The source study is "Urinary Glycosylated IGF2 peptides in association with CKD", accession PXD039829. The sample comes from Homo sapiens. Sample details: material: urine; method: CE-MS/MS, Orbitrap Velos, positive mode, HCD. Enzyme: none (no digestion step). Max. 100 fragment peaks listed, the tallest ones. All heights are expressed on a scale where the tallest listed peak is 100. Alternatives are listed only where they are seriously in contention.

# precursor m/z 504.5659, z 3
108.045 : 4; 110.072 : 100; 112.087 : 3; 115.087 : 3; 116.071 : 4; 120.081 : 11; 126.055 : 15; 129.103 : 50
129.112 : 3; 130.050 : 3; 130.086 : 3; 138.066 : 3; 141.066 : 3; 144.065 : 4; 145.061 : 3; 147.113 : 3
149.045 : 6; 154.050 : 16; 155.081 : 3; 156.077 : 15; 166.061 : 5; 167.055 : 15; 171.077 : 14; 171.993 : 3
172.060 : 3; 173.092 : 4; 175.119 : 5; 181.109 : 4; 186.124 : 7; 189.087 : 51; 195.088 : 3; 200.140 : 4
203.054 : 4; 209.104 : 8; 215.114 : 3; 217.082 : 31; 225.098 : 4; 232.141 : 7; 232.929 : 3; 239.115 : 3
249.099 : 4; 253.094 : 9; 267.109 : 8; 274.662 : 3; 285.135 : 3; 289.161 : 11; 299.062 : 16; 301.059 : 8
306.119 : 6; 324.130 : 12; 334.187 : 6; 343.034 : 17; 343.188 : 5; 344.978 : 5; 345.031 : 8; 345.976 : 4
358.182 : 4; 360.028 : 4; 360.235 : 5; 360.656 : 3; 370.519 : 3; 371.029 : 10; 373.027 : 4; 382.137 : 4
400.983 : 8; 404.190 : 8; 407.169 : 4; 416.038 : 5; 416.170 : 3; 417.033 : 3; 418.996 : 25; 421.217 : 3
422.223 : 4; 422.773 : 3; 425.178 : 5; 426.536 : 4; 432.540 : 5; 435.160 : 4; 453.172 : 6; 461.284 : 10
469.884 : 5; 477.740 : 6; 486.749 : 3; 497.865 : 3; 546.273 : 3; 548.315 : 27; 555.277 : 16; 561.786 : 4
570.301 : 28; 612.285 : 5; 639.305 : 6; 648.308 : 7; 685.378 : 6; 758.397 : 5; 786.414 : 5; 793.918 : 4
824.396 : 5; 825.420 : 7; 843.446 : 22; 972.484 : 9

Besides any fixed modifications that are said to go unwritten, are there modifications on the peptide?
No modifications to list.

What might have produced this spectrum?
* SEADHEGTHSTKRG (prob. 99%)

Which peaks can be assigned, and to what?
110.07 Imm-H, 112.09 Imm-R-NH3, 129.11 Imm-R, 189.09 a2, 215.11 y2-NH3, 217.08 b2, 232.14 y2, 274.66 y5++, 324.13 internal ADH, 334.19 y6-H2O++, 343.19 y6++, 360.24 y3, 382.14 internal DHE, 422.22 y8++, 425.18 internal HEGT, 432.54 y12+++, 453.17 internal EADH, 461.28 y4, 477.74 y9-H2O++, 486.75 y9++, 546.27 y10-H2O++, 548.32 y5, 555.28 y10++, 639.31 y12-H2O++, 648.31 y12++, 685.38 y6, 786.41 y7, 843.45 y8, 972.48 y9